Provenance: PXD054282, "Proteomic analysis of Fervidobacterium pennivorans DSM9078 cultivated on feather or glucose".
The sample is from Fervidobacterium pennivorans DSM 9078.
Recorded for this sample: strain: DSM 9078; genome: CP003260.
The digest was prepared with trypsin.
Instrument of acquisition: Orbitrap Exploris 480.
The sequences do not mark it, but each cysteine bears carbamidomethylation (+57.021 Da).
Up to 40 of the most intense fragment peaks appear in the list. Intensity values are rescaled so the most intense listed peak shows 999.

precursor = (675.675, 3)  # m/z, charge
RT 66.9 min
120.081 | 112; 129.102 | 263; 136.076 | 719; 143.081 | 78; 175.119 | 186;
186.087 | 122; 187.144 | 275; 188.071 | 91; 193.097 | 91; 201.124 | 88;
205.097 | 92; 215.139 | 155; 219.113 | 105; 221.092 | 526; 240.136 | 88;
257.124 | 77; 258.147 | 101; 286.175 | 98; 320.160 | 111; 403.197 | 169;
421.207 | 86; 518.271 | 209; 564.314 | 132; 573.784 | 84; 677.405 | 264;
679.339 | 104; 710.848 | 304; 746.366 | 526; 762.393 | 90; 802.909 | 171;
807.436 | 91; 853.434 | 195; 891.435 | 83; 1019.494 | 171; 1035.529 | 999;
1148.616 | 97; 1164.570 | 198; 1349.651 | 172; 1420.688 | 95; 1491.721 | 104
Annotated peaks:
- 175.12: y1
- 564.31: y4
- 679.34: y5
- 807.44: y6
- 1035.53: y8
- 518.27: y8(2+)
- 1164.57: y9
- 1349.65: y11
- 1420.69: y12
- 710.85: y12(2+)
- 1491.72: y13
- 746.37: y13(2+)
- 802.91: y14(2+)
- 853.43: y15(2+)
- 221.09: b2
- 320.16: b3
- 421.21: b4
- 573.78: y9-18(2+)
- 403.20: b4-18
- 193.10: a2
- 143.08: int AA
- 186.09: int GQ
- 187.14: int TI-28
- 201.12: int VT
- 215.14: int TI
- 240.14: int GVT-18
- 257.12: int AGQ
- 258.15: int GVT
- 286.18: int TIA
- 120.08: imm. F
- 136.08: imm. Y
Top hit: YGVTIAAGQEPMKDEIFR, 0.99
Mods: none
Formula: C90H141N23O28S
Calculated mass: 2024.0037 Da
Intensity explained: 84%
Bonds covered: 12 of 17
Stretches of unproven order: Y1-G2, G8-Q9, P11-M12, E15-F17